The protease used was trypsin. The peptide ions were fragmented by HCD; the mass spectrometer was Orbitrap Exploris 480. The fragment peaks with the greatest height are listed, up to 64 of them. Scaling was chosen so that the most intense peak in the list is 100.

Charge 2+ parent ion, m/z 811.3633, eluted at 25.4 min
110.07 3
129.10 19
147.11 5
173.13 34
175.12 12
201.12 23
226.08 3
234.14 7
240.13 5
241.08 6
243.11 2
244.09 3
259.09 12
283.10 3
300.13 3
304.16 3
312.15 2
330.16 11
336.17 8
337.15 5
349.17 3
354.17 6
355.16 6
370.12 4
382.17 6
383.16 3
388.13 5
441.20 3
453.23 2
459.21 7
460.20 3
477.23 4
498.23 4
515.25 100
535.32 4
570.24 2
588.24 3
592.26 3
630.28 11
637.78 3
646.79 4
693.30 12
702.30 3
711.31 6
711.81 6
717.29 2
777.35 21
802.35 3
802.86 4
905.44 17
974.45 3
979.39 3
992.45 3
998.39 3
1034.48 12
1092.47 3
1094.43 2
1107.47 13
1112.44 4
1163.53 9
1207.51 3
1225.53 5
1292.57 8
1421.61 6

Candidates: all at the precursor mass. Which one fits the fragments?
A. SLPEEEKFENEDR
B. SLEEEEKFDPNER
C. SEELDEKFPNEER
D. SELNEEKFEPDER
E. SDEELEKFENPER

The answer is B. Count of matched b and y ions: 4 for A, 19 for B, 4 for C, 6 for D and 4 for E.

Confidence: firm, 99%
Fragment matches: a2 at 173.13; y1 at 175.12; b2 at 201.12; internal NE-H2O at 226.08; internal EE-H2O at 241.08; internal NE at 244.09; internal EE at 259.09; y2 at 304.16; b3-H2O at 312.15; b3 at 330.16; internal EEE-H2O at 370.12; internal EEE at 388.13; y7(2+) at 453.23; b4 at 459.21; y4-NH3 at 498.23; y4 at 515.25; b5-H2O at 570.24; y5 at 630.28; y10-H2O(2+) at 637.78; y10(2+) at 646.79; y11-H2O(2+) at 702.30; y11(2+) at 711.31; y11(2+) isotope at 711.81; b6 at 717.29; y6 at 777.35; prec-NH3(2+) at 802.86; y7 at 905.44; b8-H2O at 974.45; b8 at 992.45; y8 at 1034.48; b9 at 1107.47; y9 at 1163.53; y10 at 1292.57; y11 at 1421.61